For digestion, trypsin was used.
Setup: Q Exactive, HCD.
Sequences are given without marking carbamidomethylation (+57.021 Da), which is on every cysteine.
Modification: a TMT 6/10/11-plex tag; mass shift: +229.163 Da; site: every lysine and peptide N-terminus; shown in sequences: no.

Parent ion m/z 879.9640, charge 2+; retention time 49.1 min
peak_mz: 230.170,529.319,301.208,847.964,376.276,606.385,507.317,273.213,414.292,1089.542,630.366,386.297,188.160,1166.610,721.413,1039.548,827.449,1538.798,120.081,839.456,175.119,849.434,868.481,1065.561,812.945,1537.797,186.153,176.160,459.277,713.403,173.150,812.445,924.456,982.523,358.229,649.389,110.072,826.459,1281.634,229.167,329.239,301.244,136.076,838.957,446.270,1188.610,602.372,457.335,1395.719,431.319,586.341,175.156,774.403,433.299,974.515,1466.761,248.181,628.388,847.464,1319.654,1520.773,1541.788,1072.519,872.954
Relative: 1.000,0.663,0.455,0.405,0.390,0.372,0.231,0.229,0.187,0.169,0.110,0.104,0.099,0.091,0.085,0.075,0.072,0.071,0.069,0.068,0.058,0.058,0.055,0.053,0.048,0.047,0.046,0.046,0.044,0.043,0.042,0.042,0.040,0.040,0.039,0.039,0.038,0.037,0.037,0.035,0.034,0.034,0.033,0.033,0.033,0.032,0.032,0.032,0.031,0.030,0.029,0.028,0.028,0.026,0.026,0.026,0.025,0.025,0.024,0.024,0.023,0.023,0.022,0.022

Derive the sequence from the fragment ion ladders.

Precursor at m/z 879.9640 and 2+, hence neutral mass 1757.913 Da.

y series from the C-terminal end, starting value H2O + H+ (19.018):
y1 376.276: +357.258 = K(+229.16)
y2 507.317: +131.041 = M
y3 606.385: +99.068 = V
y4 721.413: +115.028 = D
y5 868.481: +147.068 = F
y6 982.523: +114.042 = N
Last y -> MH+ (whole peptide): 776.40 = an open gap

b ladder from the N-terminus, baseline proton = 1.007:
b1 301.208: +300.201 = A with the terminal +229.16
b2 414.292: +113.084 = L/I
b3 529.319: +115.027 = D
b4 630.366: +101.047 = T

b 630.366 plus y 982.523 differs from the neutral mass plus two protons by 147.04 = M(+15.99)

Result: ALDTM(+15.99)NFDVMK, 1757.910 Da (calculated). The ladders do not distinguish L from I.

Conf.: confident
Peak identities:
230.17,intact tag
529.32,b3
301.21,b1
847.96,precursor-CH4SO 2+
376.28,y1
606.39,y3
507.32,y2
273.21,a1
414.29,b2
1089.54,b8-CH4SO
630.37,b4
386.30,a2
1166.61,y8-CH4SO
721.41,y4
827.45,b6-CH4SO
120.08,immonium F
868.48,y5
1065.56,y7-CH4SO
713.40,b5-CH4SO
982.52,y6
1281.63,y9-CH4SO
1188.61,b9-CH4SO
602.37,a4
974.52,b7-CH4SO
1319.65,b10-CH4SO